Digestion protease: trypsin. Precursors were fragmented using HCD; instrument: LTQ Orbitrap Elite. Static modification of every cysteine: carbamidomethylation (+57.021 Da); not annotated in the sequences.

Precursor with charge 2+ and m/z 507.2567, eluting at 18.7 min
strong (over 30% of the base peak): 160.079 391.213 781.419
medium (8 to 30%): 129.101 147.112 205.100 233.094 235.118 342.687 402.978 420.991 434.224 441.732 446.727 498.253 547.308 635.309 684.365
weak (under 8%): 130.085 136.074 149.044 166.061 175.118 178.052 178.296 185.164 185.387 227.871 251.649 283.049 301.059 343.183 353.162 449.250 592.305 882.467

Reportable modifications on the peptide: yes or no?
The answer is no.

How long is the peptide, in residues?
It contains 9 residues.

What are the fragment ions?
147.11 = y1 +K, 434.22 = y4 +SAE, 547.31 = y5 +I, 684.37 = y6 +H, 342.69 = y6++, 781.42 = y7 +P, 391.21 = y7++, 882.47 = y8 +T, 441.73 = y8++, 233.09 = b2 +MT, 129.10 = y1-H2O, 130.09 = y1-NH3, 205.10 = a2, 498.25 = p-H2O++, 235.12 = PH internal, 449.25 = TPHI internal

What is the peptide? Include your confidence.
MTPHISAEK, 99%

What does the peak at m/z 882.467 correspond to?
The peak at m/z 882.467 is assigned to y8, which represents the last 8 residues (TPHISAEK), charge 1+.